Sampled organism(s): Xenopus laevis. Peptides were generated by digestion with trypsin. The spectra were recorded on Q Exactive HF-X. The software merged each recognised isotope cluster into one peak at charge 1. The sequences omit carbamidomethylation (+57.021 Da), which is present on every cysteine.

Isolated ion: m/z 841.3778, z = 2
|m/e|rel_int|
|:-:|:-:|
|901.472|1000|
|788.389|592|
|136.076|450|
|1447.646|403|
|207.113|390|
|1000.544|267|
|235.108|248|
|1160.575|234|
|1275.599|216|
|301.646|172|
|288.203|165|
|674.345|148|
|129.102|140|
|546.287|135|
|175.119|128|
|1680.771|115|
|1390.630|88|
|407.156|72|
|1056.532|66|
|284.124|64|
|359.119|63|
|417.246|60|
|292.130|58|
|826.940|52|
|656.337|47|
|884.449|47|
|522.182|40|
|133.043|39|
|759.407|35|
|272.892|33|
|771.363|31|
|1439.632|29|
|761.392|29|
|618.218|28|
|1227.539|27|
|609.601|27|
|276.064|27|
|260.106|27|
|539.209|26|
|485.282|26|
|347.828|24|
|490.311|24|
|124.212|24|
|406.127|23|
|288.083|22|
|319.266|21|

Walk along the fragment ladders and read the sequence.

The precursor at m/z 841.3778 with charge 2+ has a neutral mass of 1680.741 Da.

The y ions, taken from the C-terminus, build up from water plus a proton (19.018):
y1 175.119: +156.101 = R
y2 288.203: +113.084 = L/I
y3 417.246: +129.043 = E
y4 546.287: +129.041 = E
y5 674.345: +128.058 = Q
y6 788.389: +114.044 = N
y7 901.472: +113.083 = L/I
y8 1000.544: +99.072 = V
y9 1160.575: +160.031 = C(+57.02)
y10 1275.599: +115.024 = D
y11 1390.630: +115.031 = D
y12 1447.646: +57.016 = G
Remaining mass between the last y ion and MH+: 234.10 = a mass that would fit A + Y, or F + S, or H + P

b series (read from the N-terminus; start 1.007, a proton):
b2 235.108: +234.101 = a mass that would fit A + Y, or F + S, or H + P
b3 292.130: +57.022 = G
b4 407.156: +115.026 = D
b5 522.182: +115.026 = D

From these steps alone: [gap 234.101]GDDCVLNQEELR. Mass does not tell L from I, so L stands for either.

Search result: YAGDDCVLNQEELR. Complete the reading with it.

234.101 Da is YA, whose residues add up to 234.100.
The whole peptide comes to 1680.741 Da, against 1680.741 measured.

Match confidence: confident
Interpreted peaks: 901.47 -> y7, 788.39 -> y6, 136.08 -> imm. Y, 1447.65 -> y12, 207.11 -> a2, 1000.54 -> y8, 235.11 -> b2, 1160.58 -> y9, 1275.60 -> y10, 288.20 -> y2, 674.35 -> y5, 546.29 -> y4, 175.12 -> y1, 1390.63 -> y11, 407.16 -> b4, 359.12 -> internal AGDD, 417.25 -> y3, 292.13 -> b3, 656.34 -> y5-H2O, 884.45 -> y7-NH3, 522.18 -> b5, 133.04 -> imm. C(cam), 771.36 -> y6-NH3, 276.06 -> internal DC, 260.11 -> internal CV, 288.08 -> internal GDD